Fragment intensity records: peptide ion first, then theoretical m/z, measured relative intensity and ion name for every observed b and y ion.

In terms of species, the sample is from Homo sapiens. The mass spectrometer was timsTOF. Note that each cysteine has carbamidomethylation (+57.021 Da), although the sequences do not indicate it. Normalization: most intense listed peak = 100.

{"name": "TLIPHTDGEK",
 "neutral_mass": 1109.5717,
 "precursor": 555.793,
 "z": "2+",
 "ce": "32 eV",
 "mass_to_charge": [783.363, 549.251, 328.223, 333.177, 896.447, 448.204, 686.310, 562.335],
 "i": [100, 65, 48, 47, 32, 30, 29, 25],
 "assignment": ["y7", "y5", "b3", "y3", "y8", "y4", "y6", "b5"]}

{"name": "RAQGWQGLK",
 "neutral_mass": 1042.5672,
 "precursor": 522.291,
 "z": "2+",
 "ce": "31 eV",
 "mass_to_charge": [784.385, 413.226, 356.204, 727.363, 317.218, 260.197, 887.473, 897.469, 688.378, 599.305],
 "i": [100, 87, 83, 82, 69, 65, 59, 50, 44, 43],
 "assignment": ["b7", "b4", "b3", "b6", "y3", "y2", "y8", "b8", "y6", "b5"]}

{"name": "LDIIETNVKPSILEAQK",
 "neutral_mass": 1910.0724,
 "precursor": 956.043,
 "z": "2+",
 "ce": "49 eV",
 "mass_to_charge": [685.377, 885.504, 346.208, 1456.801, 701.419, 1226.710, 475.251, 455.286, 342.202, 584.329, 799.420, 898.488, 588.335, 1013.599, 1112.667, 1323.752, 1327.758, 788.451],
 "i": [100, 76, 75, 69, 60, 55, 53, 47, 46, 40, 35, 28, 26, 22, 17, 13, 7, 7],
 "assignment": ["b6", "y8", "y3", "y13", "y6", "y11", "y4", "b4", "b3", "b5", "b7", "b8", "y5", "y9", "y10", "b12", "y12", "y7"]}

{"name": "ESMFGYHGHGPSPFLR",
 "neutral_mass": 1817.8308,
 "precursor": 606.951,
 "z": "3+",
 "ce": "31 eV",
 "mass_to_charge": [662.831, 736.365, 532.324, 552.212, 484.259, 619.356, 552.222, 1103.436, 552.789, 1267.633, 766.325, 1104.570, 455.748, 716.409, 801.885, 910.489, 845.401, 773.430, 909.356, 175.119, 967.511, 435.271],
 "i": [100, 48, 41, 41, 41, 40, 40, 40, 38, 33, 32, 29, 28, 28, 27, 26, 25, 23, 19, 15, 15, 14],
 "assignment": ["y12++", "y13++", "y4", "b5", "y9++", "y5", "b10++", "b10", "y10++", "y11", "b14++", "y10", "y8++", "y6", "y14++", "y8", "y15++", "y7", "b8", "y1", "y9", "y3"]}

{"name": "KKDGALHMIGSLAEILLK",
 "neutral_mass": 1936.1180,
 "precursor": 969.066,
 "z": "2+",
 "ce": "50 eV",
 "mass_to_charge": [257.197, 613.367, 686.445, 1324.766, 943.582, 486.365, 500.283, 615.408, 260.197, 750.426, 881.466, 373.281, 799.529, 372.224, 1677.936, 1451.767],
 "i": [100, 69, 65, 62, 59, 56, 53, 51, 48, 47, 46, 44, 42, 33, 26, 15],
 "assignment": ["b2", "b6", "y6", "y12", "y9", "y4", "b5", "y5", "y2", "b7", "b8", "y3", "y7", "b3", "b16", "b14"]}

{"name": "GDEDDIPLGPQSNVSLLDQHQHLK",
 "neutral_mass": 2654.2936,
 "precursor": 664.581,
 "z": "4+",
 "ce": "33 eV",
 "mass_to_charge": [900.971, 417.125, 872.460, 742.289, 905.459, 1018.543, 645.236, 790.432, 1431.770, 532.152],
 "i": [100, 90, 82, 56, 32, 30, 29, 23, 21, 17],
 "assignment": ["y16++", "b4", "y15++", "b7", "y7", "y8", "b6", "y6", "y12", "b5"]}

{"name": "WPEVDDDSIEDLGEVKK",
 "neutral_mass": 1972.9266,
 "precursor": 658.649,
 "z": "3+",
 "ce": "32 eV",
 "mass_to_charge": [560.340, 788.451, 917.494, 845.905, 731.849, 673.424, 894.431, 781.383, 559.309, 944.363, 284.139, 503.319, 627.277, 394.729, 515.793, 337.216, 857.331, 742.304, 374.276, 616.822, 512.250, 1301.517, 275.208, 459.251, 1057.447, 413.182, 1561.759, 1600.665, 1117.610, 1186.490, 1030.578, 1232.637],
 "i": [100, 94, 91, 67, 63, 61, 57, 51, 44, 41, 40, 40, 40, 40, 35, 35, 33, 32, 31, 31, 29, 29, 26, 26, 24, 24, 21, 20, 16, 14, 14, 5],
 "assignment": ["y5", "y7", "y8", "y15++", "y13++", "y6", "y16++", "y14++", "y10++", "b8", "b2", "y4", "b5", "y7++", "y9++", "y6++", "b7", "b6", "y3", "y11++", "b4", "b11", "y2", "y8++", "b9", "b3", "y14", "b14", "y10", "b10", "y9", "y11"]}

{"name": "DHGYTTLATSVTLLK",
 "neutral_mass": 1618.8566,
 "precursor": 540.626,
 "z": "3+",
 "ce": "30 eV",
 "mass_to_charge": [675.273, 859.394, 761.477, 187.144, 473.178, 310.115, 574.226, 660.429, 832.514, 788.357, 573.397],
 "i": [100, 73, 72, 72, 69, 67, 53, 45, 19, 9, 8],
 "assignment": ["b6", "b8", "y7", "y3++", "b4", "b3", "b5", "y6", "y8", "b7", "y5"]}

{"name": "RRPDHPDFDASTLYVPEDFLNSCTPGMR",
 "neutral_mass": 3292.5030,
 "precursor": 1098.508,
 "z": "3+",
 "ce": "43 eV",
 "mass_to_charge": [568.765, 808.344, 885.932, 460.234, 525.289, 437.718, 647.800, 662.348],
 "i": [100, 76, 73, 69, 64, 63, 56, 19],
 "assignment": ["b9++", "y7", "b15++", "y4", "b4", "b7++", "b11++", "b5"]}

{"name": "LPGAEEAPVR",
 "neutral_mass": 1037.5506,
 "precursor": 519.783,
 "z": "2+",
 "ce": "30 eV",
 "mass_to_charge": [442.277, 828.421, 468.245, 925.474, 571.320, 700.362, 771.400, 864.446],
 "i": [100, 93, 69, 68, 47, 46, 45, 28],
 "assignment": ["y4", "y8", "b5", "y9", "y5", "y6", "y7", "b9"]}

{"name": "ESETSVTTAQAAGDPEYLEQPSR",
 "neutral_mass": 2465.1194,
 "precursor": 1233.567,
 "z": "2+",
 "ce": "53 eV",
 "mass_to_charge": [359.204, 1233.559, 447.172, 487.262, 734.320, 1432.670, 633.273, 1361.633, 616.305, 906.405, 1105.501, 1233.575, 534.204, 835.368, 1118.548, 1176.538, 1290.596],
 "i": [100, 97, 74, 73, 63, 57, 43, 43, 40, 40, 40, 36, 34, 23, 23, 19, 17],
 "assignment": ["y3", "b13", "b4", "y4", "b7", "y13", "b6", "y12", "y5", "b9", "b11", "y10", "b5", "b8", "y9", "b12", "y11"]}

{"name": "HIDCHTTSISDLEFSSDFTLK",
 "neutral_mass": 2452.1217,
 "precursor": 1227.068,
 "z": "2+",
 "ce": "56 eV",
 "mass_to_charge": [797.404, 865.362, 508.313, 663.267, 623.340, 944.472, 764.314],
 "i": [100, 77, 63, 63, 54, 34, 29],
 "assignment": ["y7", "b7", "y4", "b5", "y5", "y8", "b6"]}